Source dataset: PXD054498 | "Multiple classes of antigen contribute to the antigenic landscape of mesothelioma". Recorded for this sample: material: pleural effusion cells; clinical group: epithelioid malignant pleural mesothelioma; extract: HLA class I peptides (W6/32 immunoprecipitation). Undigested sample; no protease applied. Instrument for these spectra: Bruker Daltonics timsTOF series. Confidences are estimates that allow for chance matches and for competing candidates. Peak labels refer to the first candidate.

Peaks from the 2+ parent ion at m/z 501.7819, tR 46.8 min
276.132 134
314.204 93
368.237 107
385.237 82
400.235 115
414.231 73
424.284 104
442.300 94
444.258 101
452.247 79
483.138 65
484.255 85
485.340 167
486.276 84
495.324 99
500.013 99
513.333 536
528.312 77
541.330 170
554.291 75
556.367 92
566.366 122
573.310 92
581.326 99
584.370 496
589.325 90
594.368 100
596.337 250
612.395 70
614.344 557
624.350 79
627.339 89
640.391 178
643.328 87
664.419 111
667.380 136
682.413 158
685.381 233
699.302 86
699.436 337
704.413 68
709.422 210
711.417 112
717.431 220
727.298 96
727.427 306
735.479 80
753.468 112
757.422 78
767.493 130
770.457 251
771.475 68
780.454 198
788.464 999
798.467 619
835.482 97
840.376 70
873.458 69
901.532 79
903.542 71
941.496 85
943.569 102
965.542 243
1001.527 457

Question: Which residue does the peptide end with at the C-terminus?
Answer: Tryptophan (W).

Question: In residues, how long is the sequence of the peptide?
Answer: A total of 9 residues.

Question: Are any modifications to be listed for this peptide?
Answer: No, none.

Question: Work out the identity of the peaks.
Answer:
276.132 y2 +AW
589.325 y5 +SLL
717.431 y6 +K
788.464 y7 +A
414.231 b4
614.344 b6 +SL
727.427 b7 +L
798.467 b8 +A
770.457 y7-H2O
596.337 b6-H2O
709.422 b7-H2O
780.454 b8-H2O
699.436 a7
314.204 internal-SLL
385.237 internal-SLLA
442.300 internal-KSLL

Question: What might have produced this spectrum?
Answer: DVAKSLLAW [0.99]

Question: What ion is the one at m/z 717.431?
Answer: m/z 717.431 is due to y6, that is, the last 6 residues (KSLLAW), charge 1+.

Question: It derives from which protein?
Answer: Mitochondrial ribonuclease P catalytic subunit (PRORP, O15091), residues 156 to 164.